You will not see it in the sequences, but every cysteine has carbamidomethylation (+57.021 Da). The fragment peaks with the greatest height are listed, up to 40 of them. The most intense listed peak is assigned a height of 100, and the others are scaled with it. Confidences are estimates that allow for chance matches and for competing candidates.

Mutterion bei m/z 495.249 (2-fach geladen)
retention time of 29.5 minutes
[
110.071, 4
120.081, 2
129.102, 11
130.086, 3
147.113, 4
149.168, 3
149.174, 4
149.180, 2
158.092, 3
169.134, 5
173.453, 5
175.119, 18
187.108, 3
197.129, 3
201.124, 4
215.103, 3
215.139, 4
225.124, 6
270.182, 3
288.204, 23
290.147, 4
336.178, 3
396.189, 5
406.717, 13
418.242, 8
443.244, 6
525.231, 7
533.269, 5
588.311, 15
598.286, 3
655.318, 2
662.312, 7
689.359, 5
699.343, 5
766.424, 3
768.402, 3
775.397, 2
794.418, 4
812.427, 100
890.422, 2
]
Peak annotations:
175.119,y1 +R
290.147,y2 +D
418.242,y3 +K
533.269,y4 +D
662.312,y5 +E
775.397,y6 +I
890.422,y7 +D
215.103,b2 +VD
158.092,y1-NH3
187.108,a2
Top hit: VDIEDKDR
Confidence in the match: high
Chemical formula: C40H68N12O17; Calculated mass: 988.4825 Da; Share of listed intensity explained: 17%; Protein match: Phenylalanine--tRNA ligase beta subunit (pheT, Q8RHB5); Protein's organism: Fusobacterium nucleatum; Observed mass: 988.483 Da; Residues the ladder does not order: none

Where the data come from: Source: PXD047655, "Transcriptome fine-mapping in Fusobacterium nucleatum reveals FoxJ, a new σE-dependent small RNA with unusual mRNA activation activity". Sample source (organism): Fusobacterium nucleatum subsp. nucleatum ATCC 23726. Experimental condition: strain: ATCC 23726; material: cells; genome: NZ_CP028109.1. For digestion, trypsin was used. Instrument: Orbitrap Fusion (fragmentation by HCD).